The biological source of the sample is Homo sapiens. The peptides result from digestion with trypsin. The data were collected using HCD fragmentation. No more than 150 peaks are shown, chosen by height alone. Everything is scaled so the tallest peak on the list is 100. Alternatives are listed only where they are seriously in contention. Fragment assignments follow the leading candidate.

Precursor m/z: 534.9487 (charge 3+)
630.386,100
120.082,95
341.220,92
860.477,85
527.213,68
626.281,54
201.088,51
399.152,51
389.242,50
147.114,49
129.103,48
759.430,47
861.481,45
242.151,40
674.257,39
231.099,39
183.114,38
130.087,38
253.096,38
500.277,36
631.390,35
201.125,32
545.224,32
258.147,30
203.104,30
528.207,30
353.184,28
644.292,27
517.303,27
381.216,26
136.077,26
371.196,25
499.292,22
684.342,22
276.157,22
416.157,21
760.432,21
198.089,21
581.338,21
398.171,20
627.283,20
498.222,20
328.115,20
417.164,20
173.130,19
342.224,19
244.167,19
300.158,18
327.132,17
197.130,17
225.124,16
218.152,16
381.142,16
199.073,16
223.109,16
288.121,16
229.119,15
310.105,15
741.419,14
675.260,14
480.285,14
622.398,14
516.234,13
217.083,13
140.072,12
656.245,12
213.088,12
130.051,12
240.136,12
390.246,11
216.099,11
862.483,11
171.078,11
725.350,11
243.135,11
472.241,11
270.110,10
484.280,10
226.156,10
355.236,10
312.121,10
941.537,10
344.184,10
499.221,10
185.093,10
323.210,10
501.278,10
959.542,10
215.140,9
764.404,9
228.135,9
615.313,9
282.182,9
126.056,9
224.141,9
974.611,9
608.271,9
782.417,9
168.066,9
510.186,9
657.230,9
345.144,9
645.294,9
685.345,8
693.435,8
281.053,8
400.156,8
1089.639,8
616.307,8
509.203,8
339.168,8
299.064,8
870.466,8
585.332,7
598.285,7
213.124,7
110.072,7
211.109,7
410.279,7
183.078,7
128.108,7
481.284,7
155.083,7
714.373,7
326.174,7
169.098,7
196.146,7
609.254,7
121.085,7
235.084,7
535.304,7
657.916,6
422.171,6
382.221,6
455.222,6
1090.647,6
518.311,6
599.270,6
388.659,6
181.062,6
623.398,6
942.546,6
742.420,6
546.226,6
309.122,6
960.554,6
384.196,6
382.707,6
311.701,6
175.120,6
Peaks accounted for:
- y1 +K, 147.11
- y2 +E, 276.16
- y3 +L, 389.24
- y4 +Q, 517.30
- y5 +I, 630.39
- y6 +E, 759.43
- y7 +T, 860.48
- y8 +V, 959.54
- b2 +QS, 216.10
- b3 +E, 345.14
- b5 +AE, 545.22
- b6 +V, 644.29
- y1-H2O, 129.10
- y1-NH3, 130.09
- y2-H2O, 258.15
- y4-H2O, 499.29
- y4-NH3, 500.28
- y6-H2O, 741.42
- y8-H2O, 941.54
- y10-H2O++, 585.33
- b2-H2O, 198.09
- b2-NH3, 199.07
- b3-H2O, 327.13
- b3-NH3, 328.12
- b4-H2O, 398.17
- b4-NH3, 399.15
- b5-H2O, 527.21
- b6-H2O, 626.28
- b7-H2O, 725.35
- internal VT-CO, 173.13
- internal EA-H2O, 183.08
- internal VT-H2O, 183.11
- internal EA, 201.09
- internal VT, 201.13
- internal TE-CO, 203.10
- internal EV-H2O, 211.11
- internal TE-H2O, 213.09
- internal EI-CO, 215.14
- internal SE, 217.08
- internal EI-H2O, 225.12
- internal EV, 229.12
- internal TE, 231.10
- internal IQ, 242.15
- internal EI, 243.14
- internal SEA-H2O, 270.11
- internal SEA, 288.12
- internal AEV, 300.16
- internal TEI-H2O, 326.17
- internal TEI, 344.18
- internal EIQ-H2O, 353.18
- internal IQL, 355.24
- internal EIQ, 371.20
- internal SEAE, 417.16
- internal TEIQ, 472.24
- internal EIQL, 484.28
- y3 isotope, 390.25
- b4-NH3 isotope, 400.16
- y4-NH3 isotope, 501.28
- b5 isotope, 546.23
- b6-H2O isotope, 627.28
- y5 isotope, 631.39
- b6 isotope, 645.29
- y6-H2O isotope, 742.42
- y6 isotope, 760.43
- y7 isotope, 861.48
- y7 2nd isotope, 862.48
- y8-H2O isotope, 942.55
- y8 isotope, 960.55
Call: QSEAEVVTEIQLEK - 0.99
Calculated monoisotopic mass: 1601.8148 Da
Precursor mass error: +5.9 ppm
Intensity explained: 60%
Source protein: Mediator of DNA damage checkpoint protein 1 (MDC1, Q14676)
Residues: 247-260
Taxon: Homo sapiens